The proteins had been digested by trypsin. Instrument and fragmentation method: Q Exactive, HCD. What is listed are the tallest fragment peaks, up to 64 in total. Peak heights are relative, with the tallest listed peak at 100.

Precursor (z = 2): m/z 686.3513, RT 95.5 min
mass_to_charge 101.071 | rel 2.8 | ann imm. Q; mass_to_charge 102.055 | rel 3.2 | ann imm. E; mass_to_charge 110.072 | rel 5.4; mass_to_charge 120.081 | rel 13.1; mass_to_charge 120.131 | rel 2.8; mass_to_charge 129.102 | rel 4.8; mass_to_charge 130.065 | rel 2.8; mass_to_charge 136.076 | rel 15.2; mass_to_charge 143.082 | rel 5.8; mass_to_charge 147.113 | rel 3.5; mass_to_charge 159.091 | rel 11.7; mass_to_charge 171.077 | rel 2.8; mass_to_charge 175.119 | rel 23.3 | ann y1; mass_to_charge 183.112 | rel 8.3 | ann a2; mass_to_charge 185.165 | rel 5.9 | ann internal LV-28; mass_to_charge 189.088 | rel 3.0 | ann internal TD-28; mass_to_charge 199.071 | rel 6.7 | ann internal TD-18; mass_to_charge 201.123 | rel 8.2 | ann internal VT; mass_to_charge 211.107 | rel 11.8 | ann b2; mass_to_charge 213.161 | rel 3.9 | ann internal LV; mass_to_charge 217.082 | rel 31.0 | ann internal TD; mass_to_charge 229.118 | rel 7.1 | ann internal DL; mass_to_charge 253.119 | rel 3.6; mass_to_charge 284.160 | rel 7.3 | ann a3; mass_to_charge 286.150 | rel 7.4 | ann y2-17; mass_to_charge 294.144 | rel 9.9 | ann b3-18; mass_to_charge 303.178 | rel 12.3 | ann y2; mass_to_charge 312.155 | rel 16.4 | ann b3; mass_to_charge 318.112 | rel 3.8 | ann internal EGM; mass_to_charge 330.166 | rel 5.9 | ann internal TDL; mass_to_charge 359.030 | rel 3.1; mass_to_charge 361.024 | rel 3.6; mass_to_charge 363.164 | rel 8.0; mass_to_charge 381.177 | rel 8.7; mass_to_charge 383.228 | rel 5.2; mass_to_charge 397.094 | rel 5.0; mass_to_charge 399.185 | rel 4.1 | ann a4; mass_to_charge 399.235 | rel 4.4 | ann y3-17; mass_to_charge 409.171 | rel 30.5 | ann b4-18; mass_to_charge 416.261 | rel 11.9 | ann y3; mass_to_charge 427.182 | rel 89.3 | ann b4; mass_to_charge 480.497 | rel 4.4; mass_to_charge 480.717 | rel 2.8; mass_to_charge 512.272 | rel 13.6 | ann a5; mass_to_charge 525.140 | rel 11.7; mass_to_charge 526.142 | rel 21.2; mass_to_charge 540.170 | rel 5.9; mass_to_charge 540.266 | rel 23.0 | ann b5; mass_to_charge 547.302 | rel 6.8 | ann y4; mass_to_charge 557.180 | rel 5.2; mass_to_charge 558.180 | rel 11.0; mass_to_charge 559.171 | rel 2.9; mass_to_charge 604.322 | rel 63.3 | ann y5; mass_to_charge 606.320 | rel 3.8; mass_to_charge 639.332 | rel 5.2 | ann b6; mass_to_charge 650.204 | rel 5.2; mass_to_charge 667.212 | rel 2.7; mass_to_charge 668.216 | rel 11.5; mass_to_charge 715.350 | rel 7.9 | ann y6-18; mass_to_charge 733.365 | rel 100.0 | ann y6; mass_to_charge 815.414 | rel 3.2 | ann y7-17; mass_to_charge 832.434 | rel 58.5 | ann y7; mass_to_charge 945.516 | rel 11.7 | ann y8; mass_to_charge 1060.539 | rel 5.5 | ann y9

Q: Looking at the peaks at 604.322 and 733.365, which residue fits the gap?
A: The separation is 129.043, consistent with glutamate (E) at residue mass 129.043.

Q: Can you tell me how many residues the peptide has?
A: Its length is 12 residues.

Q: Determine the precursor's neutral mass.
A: Result 1370.688 Da; calc: (m/z − 1.00728) × 2.

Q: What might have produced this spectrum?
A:
1) [-17.0265]-QVTDLVEGMLQR 99%

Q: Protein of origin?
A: RE04093p (CG11030, Q8IGY8), residues 32 to 43; the same sequence is also encoded elsewhere (other genes: 1).